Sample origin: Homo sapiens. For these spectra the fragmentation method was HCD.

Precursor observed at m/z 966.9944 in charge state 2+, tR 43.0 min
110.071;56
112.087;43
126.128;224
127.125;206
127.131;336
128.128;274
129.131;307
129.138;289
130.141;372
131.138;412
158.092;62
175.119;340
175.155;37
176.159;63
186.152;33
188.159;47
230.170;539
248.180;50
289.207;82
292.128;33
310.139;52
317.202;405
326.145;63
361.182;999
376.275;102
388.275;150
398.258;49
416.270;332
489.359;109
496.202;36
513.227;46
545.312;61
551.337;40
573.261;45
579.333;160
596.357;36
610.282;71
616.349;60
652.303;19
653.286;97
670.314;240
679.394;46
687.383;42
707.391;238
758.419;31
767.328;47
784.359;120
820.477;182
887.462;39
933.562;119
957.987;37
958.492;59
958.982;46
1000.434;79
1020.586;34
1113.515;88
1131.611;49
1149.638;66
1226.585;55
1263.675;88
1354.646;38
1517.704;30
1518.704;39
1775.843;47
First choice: TKSVYQLLSENPPDGER, probability 90%
Mods: none; Elemental formula: C83H133N23O30; Calculated mass: 1931.9589 Da; Mass error: +8.0 ppm; Bonds covered: 11 of 16; Order not shown by the fragments: T1-V4, P13-D14, G15-E16
Marked peaks:
* 112.087 = immonium R-NH3
* 158.092 = y1-NH3
* 175.119 = y1
* 310.139 = int. PPD
* 361.182 = y3
* 496.202 = int. PPDGE
* 573.261 = y5
* 652.303 = y6-H2O
* 653.286 = y6-NH3
* 670.314 = y6
* 767.328 = y7-NH3
* 784.359 = y7
* 957.987 = prec-H2O(2+)
* 958.492 = prec-H2O(2+) M+1
* 1000.434 = y9
* 1020.586 = b9
* 1113.515 = y10
* 1131.611 = b10-H2O
* 1226.585 = y11
* 1263.675 = b11
* 1354.646 = y12
* 1517.704 = y13
* 1518.704 = y13 M+1